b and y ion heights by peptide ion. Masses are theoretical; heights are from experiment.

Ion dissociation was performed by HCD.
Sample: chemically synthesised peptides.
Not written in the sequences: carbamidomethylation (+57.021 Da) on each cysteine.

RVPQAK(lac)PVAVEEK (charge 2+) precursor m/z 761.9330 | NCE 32
147.11 | 82 y1
256.18 | 20 b2
276.16 | 69 y2
376.72 | 47 b6²⁺
386.22 | 4 y7²⁺
405.20 | 55 y3
425.25 | 25 b7²⁺
474.78 | 12 b8²⁺
481.29 | 6 b4
504.27 | 25 y4
510.30 | 29 b9²⁺
552.33 | 11 b5
559.84 | 9 b10²⁺
575.30 | 27 y5
624.36 | 4 b11²⁺
674.37 | 1 y6
752.44 | 100 b6
771.42 | 65 y7
849.49 | 1 b7
948.56 | 57 b8
971.54 | 2 y8
1019.60 | 67 b9
1118.67 | 25 b10
1247.71 | 40 b11
1267.69 | 12 y11
1366.76 | 1 y12
1376.75 | 27 b12

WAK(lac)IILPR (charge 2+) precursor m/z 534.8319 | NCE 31
175.12 | 14 y1
258.12 | 22 b2
272.17 | 52 y2
306.22 | 1 y5²⁺
385.26 | 40 y3
406.27 | 9 y6²⁺
441.79 | 1 y7²⁺
458.24 | 54 b3
498.34 | 94 y4
571.32 | 8 b4
611.42 | 100 y5
684.41 | 4 b5
811.54 | 99 y6
882.58 | 75 y7

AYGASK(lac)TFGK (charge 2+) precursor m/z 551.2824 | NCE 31
147.11 | 4 y1
204.13 | 10 y2
235.11 | 26 b2
292.13 | 25 b3
326.69 | 1 y5²⁺
351.20 | 14 y3
363.17 | 2 b4
370.20 | 4 y6²⁺
405.72 | 3 y7²⁺
434.23 | 4 y8²⁺
452.25 | 19 y4
515.76 | 5 y9²⁺
650.31 | 1 b6
652.37 | 7 y5
739.40 | 25 y6
810.44 | 14 y7
867.46 | 100 y8
955.45 | 1 b9
1030.52 | 3 y9

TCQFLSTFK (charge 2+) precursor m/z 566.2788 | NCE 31
147.11 | 41 y1
262.09 | 100 b2
294.18 | 34 y2
298.18 | 8 y5²⁺
390.14 | 19 b3
395.23 | 35 y3
435.74 | 1 y7²⁺
482.26 | 78 y4
515.75 | 6 y8²⁺
537.21 | 8 b4
595.34 | 53 y5
650.30 | 3 b5
742.41 | 98 y6
870.47 | 81 y7
1030.50 | 16 y8

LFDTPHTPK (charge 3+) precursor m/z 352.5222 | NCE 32
147.11 | 36 y1
241.64 | 22 y4²⁺
244.17 | 66 y2
261.16 | 11 b2
290.17 | 89 y5²⁺
340.69 | 33 y6²⁺
345.21 | 43 y3
356.18 | 3 b6²⁺
376.19 | 7 b3
398.20 | 48 y7²⁺
471.74 | 54 y8²⁺
477.23 | 3 b4
482.27 | 14 y4
579.32 | 100 y5
680.37 | 47 y6
795.40 | 29 y7

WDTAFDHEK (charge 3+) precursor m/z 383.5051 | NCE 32
147.11 | 26 y1
207.11 | 26 y3²⁺
264.62 | 13 y4²⁺
276.16 | 28 y2
302.11 | 9 b2
338.16 | 46 y5²⁺
373.68 | 22 y6²⁺
403.16 | 5 b3
413.21 | 74 y3
424.20 | 18 y7²⁺
474.20 | 2 b4
481.71 | 27 y8²⁺
501.70 | 1 b8²⁺
528.24 | 72 y4
621.27 | 1 b5
675.31 | 100 y5
736.29 | 1 b6
746.35 | 78 y6
847.39 | 1 y7

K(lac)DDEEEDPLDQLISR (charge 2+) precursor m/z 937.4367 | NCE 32
175.12 | 41 y1
262.15 | 62 y2
316.15 | 44 b2
375.24 | 27 y3
431.18 | 41 b3
471.27 | 5 y8²⁺
488.32 | 13 y4
560.22 | 22 b4
593.31 | 7 y10²⁺
616.38 | 41 y5
689.26 | 18 b5
731.40 | 14 y6
818.31 | 7 b6
844.49 | 4 y7
933.33 | 8 b7
941.54 | 100 y8
1056.57 | 18 y9
1143.47 | 1 b9
1185.61 | 25 y10
1314.65 | 11 y11
1443.70 | 7 y12
1558.72 | 6 y13
1673.75 | 4 y14

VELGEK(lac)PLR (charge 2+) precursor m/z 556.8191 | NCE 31
175.12 | 16 y1
229.12 | 100 b2
288.20 | 2 y2
293.19 | 2 y4²⁺
342.20 | 4 b3
357.71 | 3 y5²⁺
385.26 | 43 y3
386.22 | 18 y6²⁺
399.22 | 2 b4
442.76 | 25 y7²⁺
507.28 | 2 y8²⁺
528.27 | 2 b5
585.37 | 32 y4
714.41 | 14 y5
728.38 | 1 b6
771.44 | 93 y6
825.44 | 1 b7
884.52 | 92 y7
938.52 | 1 b8
1013.56 | 17 y8

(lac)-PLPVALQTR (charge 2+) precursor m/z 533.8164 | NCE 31
170.08 | 100 b1
175.12 | 10 y1
276.17 | 4 y2
283.17 | 12 b2
344.21 | 1 y6²⁺
380.22 | 3 b3
392.74 | 57 y7²⁺
404.23 | 8 y3
479.29 | 2 b4
517.31 | 17 y4
550.32 | 2 b5
588.35 | 65 y5
663.41 | 1 b6
687.41 | 25 y6
784.47 | 89 y7
892.51 | 1 b8
897.55 | 9 y8

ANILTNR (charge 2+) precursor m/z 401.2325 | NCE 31
175.12 | 57 y1
186.09 | 90 b2
289.16 | 3 y2
299.17 | 11 b3
365.71 | 1 y6²⁺
390.21 | 85 y3
412.26 | 1 b4
503.29 | 100 y4
616.38 | 51 y5
730.42 | 1 y6